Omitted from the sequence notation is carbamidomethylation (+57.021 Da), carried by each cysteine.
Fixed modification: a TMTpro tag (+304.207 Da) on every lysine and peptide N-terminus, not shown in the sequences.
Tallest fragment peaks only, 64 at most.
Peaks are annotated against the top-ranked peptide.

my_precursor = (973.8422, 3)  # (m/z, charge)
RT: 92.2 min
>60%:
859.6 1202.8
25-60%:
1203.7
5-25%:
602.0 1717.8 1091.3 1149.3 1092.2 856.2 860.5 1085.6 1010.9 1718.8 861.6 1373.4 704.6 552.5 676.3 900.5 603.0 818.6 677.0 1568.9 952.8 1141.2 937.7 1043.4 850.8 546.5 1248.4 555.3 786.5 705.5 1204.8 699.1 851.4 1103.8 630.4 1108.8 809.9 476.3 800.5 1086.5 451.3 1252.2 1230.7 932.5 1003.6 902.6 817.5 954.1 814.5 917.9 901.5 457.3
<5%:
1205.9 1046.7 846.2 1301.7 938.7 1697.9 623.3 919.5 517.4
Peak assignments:
* 623.3 = y5
* 786.5 = y6 +Y
* 900.5 = y7 +N
* 1085.6 = y9 +NA
* 1717.8 = y15
* 859.6 = y15²⁺
* 937.7 = y17²⁺ +GV
* 517.4 = b2 +VI
* 630.4 = b3 +L
* 818.6 = b5 +TS
* 1046.7 = b7 +ID
* 1103.8 = b8 +G
* 552.5 = b8²⁺
* 1202.8 = b9 +V
* 602.0 = b9²⁺
* 1010.9 = b17²⁺
* 1149.3 = b19²⁺ +NY
* 1373.4 = b23²⁺
* 800.5 = b5-H2O
* 901.5 = y7 13C
* 1086.5 = y9 13C
* 1203.7 = b9 13C
* 1718.8 = y15 13C
Top hit: VILTSIDGVPGSDYINANYIDGYR 0.90
Molecular formula: C125[13C]7H204N30[15N]2O42
Calculated mass: 2918.4986 Da
Backbone bonds with an ion: 11 of 23
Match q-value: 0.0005
Protein: Receptor-type tyrosine-protein phosphatase F (PTPRF, P10586)
Species: Homo sapiens
Order taken from the database: V1-I2, T4-S5, I6-D7, P10-I15, N16-A17, I20-Y23

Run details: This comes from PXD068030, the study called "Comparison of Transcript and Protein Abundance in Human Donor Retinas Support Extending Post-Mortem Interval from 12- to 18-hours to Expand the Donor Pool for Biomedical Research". Source species: Homo sapiens. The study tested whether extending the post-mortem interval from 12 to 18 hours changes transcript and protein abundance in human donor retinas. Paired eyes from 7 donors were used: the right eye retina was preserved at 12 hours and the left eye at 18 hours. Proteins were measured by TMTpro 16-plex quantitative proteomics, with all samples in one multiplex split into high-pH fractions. Experimental condition: material: retina (macular punch inferior to fovea); mixed in multiplex: post-mortem interval 12 h and 18 h, 7 donors; fraction: high pH fraction 29% acetonitrile. The protease used was trypsin. Setup: Orbitrap Eclipse, CID. Fragment tolerance: 0.5 m/z.